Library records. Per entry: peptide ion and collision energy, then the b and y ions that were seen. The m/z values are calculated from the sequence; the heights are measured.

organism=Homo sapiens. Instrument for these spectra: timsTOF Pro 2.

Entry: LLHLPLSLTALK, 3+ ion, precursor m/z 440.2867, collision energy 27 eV
260.197 52 y2
364.234 40 b3
432.282 49 y4
477.318 63 b4
478.313 60 y9++
545.366 65 y5
574.371 84 b5
632.398 100 y6
687.455 38 b6
745.482 48 y7
774.487 40 b7
842.535 52 y8
955.619 15 y9

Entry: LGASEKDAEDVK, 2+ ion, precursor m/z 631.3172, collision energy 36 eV
242.150 63 b3
561.288 100 y5
676.315 63 y6
804.410 72 y7
901.426 61 b9
1016.453 99 b10
1020.484 13 y9
1091.521 67 y10
1115.521 36 b11
1148.543 26 y11

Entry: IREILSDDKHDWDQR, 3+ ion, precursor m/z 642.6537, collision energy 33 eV
303.178 47 y2
399.235 21 b3
428.688 100 y6++
492.736 87 y7++
719.311 35 y5
812.392 23 b13++
827.462 69 b7
856.370 68 y6
942.489 41 b8
1070.584 10 b9

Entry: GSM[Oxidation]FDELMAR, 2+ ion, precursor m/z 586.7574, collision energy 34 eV
377.197 23 y3
490.281 32 y4
619.323 99 y5
734.350 81 y6
881.419 100 y7
927.359 7 b8
1028.454 21 y8

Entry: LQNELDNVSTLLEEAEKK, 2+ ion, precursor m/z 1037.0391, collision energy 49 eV
485.235 72 b4
598.320 100 b5
713.346 41 b6
733.373 63 y6
846.457 20 y7
1060.589 53 y9
1147.620 59 y10
1360.732 23 y12
1475.759 47 y13
1588.843 23 y14

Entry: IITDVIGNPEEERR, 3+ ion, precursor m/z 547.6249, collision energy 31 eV
331.220 18 y2
408.204 35 y6++
460.263 43 y3
493.736 39 y8++
542.318 10 b5
550.278 42 y9++
589.305 22 y4
599.812 39 y10++
657.326 36 y11++
707.850 100 y12++
764.392 28 y13++
815.401 22 y6
929.444 42 y7
986.465 21 y8
1099.549 32 y9

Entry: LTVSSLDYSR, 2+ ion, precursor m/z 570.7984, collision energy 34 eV
215.139 98 b2
540.241 64 y4
653.325 64 y5
716.383 64 b7
740.357 57 y6
827.389 19 y7
926.458 100 y8
1027.505 52 y9

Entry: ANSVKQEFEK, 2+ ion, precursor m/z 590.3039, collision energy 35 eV
273.119 40 b3
423.224 43 y3
552.266 10 y4
628.341 25 b6
680.325 25 y5
757.384 24 b7
808.420 100 y6
904.452 18 b8
907.488 37 y7
994.520 20 y8
1108.563 9 y9

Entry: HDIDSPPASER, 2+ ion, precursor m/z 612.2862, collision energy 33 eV
253.093 80 b2
366.177 88 b3
391.194 100 y3
462.231 74 y4
481.204 47 b4
559.283 92 y5
656.336 92 y6
665.289 55 b6
743.368 77 y7
833.379 68 b8
858.395 59 y8
920.411 74 b9
971.479 98 y9
1049.453 85 b10
1086.506 66 y10

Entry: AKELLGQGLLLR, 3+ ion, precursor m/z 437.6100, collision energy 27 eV
288.203 52 y2
329.182 7 b3
350.229 100 y6++
399.229 41 b8++
401.287 72 y3
435.282 92 y8++
442.266 56 b4
512.313 35 b10++
514.371 47 y4
555.350 50 b5
556.345 95 y10++
571.393 86 y5
612.372 43 b6
620.393 56 y11++
699.451 43 y6
740.430 38 b7
756.473 60 y7
797.452 45 b8
910.536 57 b9
1111.683 18 y10

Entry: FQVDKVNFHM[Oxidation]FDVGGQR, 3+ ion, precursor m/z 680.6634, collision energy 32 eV
276.134 68 b2
360.199 69 y3
417.220 90 y4
463.213 75 y8++
490.230 63 b4
516.289 10 y5
631.316 83 y6
631.803 82 b10++
662.299 86 y11++
705.337 63 b11++
711.833 68 y12++
717.393 51 b6
762.851 50 b12++
775.880 58 y13++
778.384 87 y7
812.385 63 b13++
831.436 8 b7
833.394 95 y14++
882.928 100 y15++
925.420 36 y8
978.504 51 b8
1062.479 55 y9

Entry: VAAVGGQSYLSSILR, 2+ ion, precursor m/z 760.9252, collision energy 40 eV
242.150 54 b3
288.203 44 y2
341.218 45 b4
398.240 48 b5
401.287 100 y3
455.261 59 b6
488.319 83 y4
575.351 62 y5
583.320 31 b7
688.435 79 y6
833.415 26 b9
851.499 56 y7
938.531 84 y8
946.499 14 b10
1066.589 83 y9
1123.611 58 y10
1180.632 93 y11
1279.700 45 y12
1350.738 20 y13